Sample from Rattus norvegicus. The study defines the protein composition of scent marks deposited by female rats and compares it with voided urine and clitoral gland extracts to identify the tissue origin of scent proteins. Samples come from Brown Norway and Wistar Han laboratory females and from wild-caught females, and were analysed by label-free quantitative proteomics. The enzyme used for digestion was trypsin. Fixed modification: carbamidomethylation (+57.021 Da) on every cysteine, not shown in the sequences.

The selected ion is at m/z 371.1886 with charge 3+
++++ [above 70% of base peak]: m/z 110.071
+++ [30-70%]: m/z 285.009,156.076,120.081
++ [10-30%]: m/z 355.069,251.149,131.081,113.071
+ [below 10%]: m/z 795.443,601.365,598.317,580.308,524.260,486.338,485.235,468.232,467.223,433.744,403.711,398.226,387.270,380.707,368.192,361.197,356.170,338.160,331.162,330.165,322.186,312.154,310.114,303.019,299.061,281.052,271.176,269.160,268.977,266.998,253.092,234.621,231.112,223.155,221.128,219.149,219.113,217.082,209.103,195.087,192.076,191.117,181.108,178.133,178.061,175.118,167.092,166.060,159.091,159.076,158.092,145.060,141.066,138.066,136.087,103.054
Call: GTFAHLSELH
ID confidence: very high, 99%
Modified residues: none; Bonds covered: 7 of 9; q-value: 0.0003; Measured neutral mass: 1110.544 Da; Cleavage: one end was not made by the enzyme; Residues whose order the peaks leave open: G1-T2, S7-E8
Assigned peaks: 110.071 is H immonium | 120.081 is F immonium | 131.081 is a2 | 138.066 is y1-H2O | 141.066 is b2-H2O | 156.076 is y1 | 159.076 is b2 | 181.108 is internal AH-CO | 191.117 is internal FA-CO | 209.103 is internal AH | 217.082 is internal SE | 219.113 is internal FA | 251.149 is y2-H2O | 269.160 is y2 | 312.154 is internal LSE-H2O | 322.186 is internal AHL | 330.165 is internal LSE | 356.170 is internal FAH | 368.192 is y6++ | 403.711 is y7++ | 467.223 is y4-H2O | 485.235 is y4 | 580.308 is y5-H2O | 598.317 is y5